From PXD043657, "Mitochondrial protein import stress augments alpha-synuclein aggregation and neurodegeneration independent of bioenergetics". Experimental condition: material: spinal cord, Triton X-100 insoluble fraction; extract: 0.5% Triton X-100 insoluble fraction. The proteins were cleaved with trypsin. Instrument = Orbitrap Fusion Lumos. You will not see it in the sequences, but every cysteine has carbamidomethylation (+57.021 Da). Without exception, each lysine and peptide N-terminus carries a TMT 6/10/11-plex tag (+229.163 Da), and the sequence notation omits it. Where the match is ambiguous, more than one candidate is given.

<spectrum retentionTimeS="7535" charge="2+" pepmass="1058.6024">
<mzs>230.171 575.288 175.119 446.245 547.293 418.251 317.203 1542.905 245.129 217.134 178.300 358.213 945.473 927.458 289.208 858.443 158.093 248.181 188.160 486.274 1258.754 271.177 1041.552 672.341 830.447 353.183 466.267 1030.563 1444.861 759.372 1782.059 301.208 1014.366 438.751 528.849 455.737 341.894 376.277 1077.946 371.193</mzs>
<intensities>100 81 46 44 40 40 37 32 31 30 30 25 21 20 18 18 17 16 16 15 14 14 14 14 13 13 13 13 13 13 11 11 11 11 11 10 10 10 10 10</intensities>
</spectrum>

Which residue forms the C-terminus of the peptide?
R, arginine.

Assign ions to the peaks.
158.093: y1-NH3
175.119: y1
217.134: PF-CO internal
230.171: cleaved tag
245.129: PF internal
271.177: y2-NH3
289.208: a1
317.203: b1
358.213: LPF internal
371.193: PSVS internal
418.251: a2
446.245: b2
486.274: PFLQ internal
547.293: a3
575.288: b3
672.341: b4
759.372: b5
830.447: a6
858.443: b6
927.458: b7-H2O
945.473: b7
1258.754: y11
1444.861: y13

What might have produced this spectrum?
#1 SEEPSVSLPFLQTALLR 99%

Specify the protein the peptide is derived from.
Centrosomal protein of 170 kDa (Cep170, Q6A065), residues 443 to 459.

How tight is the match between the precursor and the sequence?
By calculation the m/z is 1058.5962, which means an error of +5.9 ppm.

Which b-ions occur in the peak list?
b1, b2, b3, b4, b5, b6 and b7.